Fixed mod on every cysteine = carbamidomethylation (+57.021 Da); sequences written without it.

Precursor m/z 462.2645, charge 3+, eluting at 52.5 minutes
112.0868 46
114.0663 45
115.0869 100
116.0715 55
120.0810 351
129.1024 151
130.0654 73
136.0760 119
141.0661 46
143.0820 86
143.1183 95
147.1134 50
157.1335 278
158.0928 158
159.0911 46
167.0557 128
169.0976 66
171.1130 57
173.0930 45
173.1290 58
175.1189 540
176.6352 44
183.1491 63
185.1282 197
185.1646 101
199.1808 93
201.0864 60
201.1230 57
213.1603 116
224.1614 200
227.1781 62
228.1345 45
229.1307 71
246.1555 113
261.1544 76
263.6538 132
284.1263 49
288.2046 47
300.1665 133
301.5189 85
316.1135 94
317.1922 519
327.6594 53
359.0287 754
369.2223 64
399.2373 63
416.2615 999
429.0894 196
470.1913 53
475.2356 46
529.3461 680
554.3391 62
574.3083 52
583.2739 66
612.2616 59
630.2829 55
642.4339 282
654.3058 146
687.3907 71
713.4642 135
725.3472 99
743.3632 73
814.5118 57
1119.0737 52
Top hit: LAADEATALLVAAR (0.99)
Mods: none
Formula: C60H105N17O20
Calculated mass: 1383.7722 Da
Explained intensity: 59%
From protein: WYL domain-containing protein (OGH68_06835, A0ABY6I2K8)
Protein positions: 88-101
Protein's organism: Streptomyces peucetius
Order not shown by the fragments: L1-A2, A3-A6
Explained peaks:
m/z 112.09: imm(R-NH3)
m/z 115.09: internal AA-CO
m/z 143.08: internal AA
m/z 143.12: internal VA-CO
m/z 157.13: a2
m/z 158.09: y1-NH3
m/z 171.11: internal VA
m/z 173.09: internal AT
m/z 175.12: y1
m/z 185.13: b2
m/z 185.16: internal LV-CO
m/z 201.09: internal EA
m/z 213.16: internal LV
m/z 229.13: y2-NH3
m/z 246.16: y2
m/z 300.17: y3-NH3
m/z 316.11: internal ADE
m/z 317.19: y3
m/z 399.24: y4-NH3
m/z 416.26: y4
m/z 529.35: y5
m/z 642.43: y6
m/z 654.31: b7-H2O
m/z 713.46: y7
m/z 725.35: b8-H2O
m/z 743.36: b8
m/z 814.51: y8

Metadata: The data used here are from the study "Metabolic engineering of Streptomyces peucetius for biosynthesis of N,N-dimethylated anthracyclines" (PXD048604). The sample was taken from Streptomyces peucetius subsp. caesius. Enzyme used for proteolysis: trypsin. The peptide ions were fragmented by HCD; the mass spectrometer was Q Exactive HF.